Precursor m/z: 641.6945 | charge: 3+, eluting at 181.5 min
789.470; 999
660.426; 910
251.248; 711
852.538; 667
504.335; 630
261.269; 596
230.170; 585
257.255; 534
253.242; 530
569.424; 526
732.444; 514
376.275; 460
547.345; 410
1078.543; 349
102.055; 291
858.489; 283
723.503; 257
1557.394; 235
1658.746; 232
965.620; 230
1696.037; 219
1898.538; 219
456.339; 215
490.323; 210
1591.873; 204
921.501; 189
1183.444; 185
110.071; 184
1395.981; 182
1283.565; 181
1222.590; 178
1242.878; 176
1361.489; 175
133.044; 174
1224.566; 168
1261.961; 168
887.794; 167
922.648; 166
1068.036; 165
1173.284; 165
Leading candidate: (+229.16)-LFGLEC(+57.02)EIDIQK(+229.16), high
PTMs: a TMT 6/10/11-plex tag on the N-terminus, carbamidomethylation on C6 and a TMT 6/10/11-plex tag on K12; Elemental formula: C81[13C]8H145N17[15N]2O25S; Precursor mass error: +1.4 ppm; Matched intensity: 41%; Source protein: protein-tyrosine-phosphatase (MGAL_10B073962, A0A8B6CWI5); Organism: Mytilus galloprovincialis; Measured neutral mass: 1922.062 Da
Peak assignments: imm E 102.055 | imm C(cam) 133.044 | intact tag 230.170 | y1 376.275 | b2 490.323 | y2 504.335 | b3 547.345 | b4 660.426 | y4 732.444 | b5 789.470 | b7 1078.543

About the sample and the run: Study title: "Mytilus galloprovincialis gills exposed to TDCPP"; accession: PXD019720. Species: Mytilus galloprovincialis. The digest was prepared with trypsin. Spectra from LTQ Orbitrap Elite.